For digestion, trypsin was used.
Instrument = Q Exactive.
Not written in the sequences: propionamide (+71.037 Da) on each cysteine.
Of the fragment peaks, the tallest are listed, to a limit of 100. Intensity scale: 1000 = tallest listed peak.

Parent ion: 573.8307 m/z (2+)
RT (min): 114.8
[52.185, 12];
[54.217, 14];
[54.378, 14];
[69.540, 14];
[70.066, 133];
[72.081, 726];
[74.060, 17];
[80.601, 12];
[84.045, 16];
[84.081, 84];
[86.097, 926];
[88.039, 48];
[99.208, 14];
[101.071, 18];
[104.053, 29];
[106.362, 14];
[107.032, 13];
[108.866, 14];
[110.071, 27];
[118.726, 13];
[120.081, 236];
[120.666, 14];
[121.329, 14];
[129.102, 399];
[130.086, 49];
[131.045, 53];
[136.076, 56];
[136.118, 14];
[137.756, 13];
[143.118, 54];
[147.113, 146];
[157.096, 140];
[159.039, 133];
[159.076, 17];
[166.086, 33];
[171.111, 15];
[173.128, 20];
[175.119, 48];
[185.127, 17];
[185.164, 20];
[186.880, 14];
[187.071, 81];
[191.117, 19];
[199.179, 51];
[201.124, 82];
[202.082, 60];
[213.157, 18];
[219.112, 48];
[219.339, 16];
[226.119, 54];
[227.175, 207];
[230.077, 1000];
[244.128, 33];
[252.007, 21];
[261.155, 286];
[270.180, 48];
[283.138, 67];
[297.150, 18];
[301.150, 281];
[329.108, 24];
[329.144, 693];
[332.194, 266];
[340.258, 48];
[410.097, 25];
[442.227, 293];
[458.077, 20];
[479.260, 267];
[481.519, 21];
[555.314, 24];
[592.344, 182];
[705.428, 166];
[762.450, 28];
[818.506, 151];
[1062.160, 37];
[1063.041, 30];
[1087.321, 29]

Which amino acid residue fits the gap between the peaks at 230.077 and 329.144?
With a residue mass of 99.068, valine (V) matches the gap of 99.067.

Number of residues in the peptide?
Number of residues: 10.

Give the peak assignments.
147.11	y1 +K
261.16	y2 +N
332.19	y3 +A
479.26	y4 +F
592.34	y5 +L
705.43	y6 +L
818.51	y7 +L
159.04	b1 +[+43.0058]-D
230.08	b2 +A
329.14	b3 +V
442.23	b4 +L
555.31	b5 +L
129.10	y1-H2O
130.09	y1-NH3
244.13	y2-NH3
131.05	a1
202.08	a2
301.15	a3
143.12	internal-AV-CO
171.11	internal-AV
185.16	internal-VL-CO
191.12	internal-FA-CO
199.18	internal-LL-CO
213.16	internal-VL
219.11	internal-FA
227.18	internal-LL
340.26	internal-LLL
72.08	imm V
84.08	imm K-NH3
86.10	imm L/I
88.04	imm D
120.08	imm F

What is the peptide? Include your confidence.
1. [+43.0058]-DAVLLLFANK: 90%

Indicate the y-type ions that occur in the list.
y1, y2, y3, y4, y5, y6 and y7.

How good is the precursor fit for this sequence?
The computed m/z is 573.8295; the error is therefore +2.1 ppm.

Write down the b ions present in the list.
b1, b2, b3, b4 and b5.

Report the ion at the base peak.
m/z 230.077 is identified as b2, representing the first 2 residues (DA), charge 1+.